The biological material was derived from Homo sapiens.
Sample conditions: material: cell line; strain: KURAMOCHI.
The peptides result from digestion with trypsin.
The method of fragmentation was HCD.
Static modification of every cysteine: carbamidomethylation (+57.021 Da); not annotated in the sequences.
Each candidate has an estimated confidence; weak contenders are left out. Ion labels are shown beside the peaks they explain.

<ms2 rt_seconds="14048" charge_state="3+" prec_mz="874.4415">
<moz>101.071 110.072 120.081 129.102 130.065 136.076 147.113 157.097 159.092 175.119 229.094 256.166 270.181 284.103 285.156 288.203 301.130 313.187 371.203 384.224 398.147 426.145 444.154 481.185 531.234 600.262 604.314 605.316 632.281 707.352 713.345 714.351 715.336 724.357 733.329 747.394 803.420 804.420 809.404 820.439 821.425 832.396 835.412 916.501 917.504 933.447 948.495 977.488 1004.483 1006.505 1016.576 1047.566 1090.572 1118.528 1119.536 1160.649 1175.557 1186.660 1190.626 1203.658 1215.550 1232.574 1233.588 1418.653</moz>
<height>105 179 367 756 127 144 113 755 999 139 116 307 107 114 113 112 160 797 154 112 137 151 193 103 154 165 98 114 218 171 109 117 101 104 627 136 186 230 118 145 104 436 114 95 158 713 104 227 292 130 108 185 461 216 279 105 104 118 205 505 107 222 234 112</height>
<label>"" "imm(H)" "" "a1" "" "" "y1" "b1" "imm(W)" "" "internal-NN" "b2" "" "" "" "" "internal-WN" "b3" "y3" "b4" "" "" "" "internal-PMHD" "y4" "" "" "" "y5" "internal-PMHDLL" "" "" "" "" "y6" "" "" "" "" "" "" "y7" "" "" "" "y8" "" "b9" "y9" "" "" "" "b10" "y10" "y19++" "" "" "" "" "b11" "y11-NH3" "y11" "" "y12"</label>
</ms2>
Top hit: [Carbamyl]-IVGAPMHDLLLWNNATVTTCHSK
Match confidence: 0.99
Modified residues: carbamylation on the N-terminus
Mass error: +5.2 ppm
Explained intensity: 64%
Protein: C-1-tetrahydrofolate synthase, cytoplasmic (MTHFD1, P11586)
Neutral mass: 2620.303 Da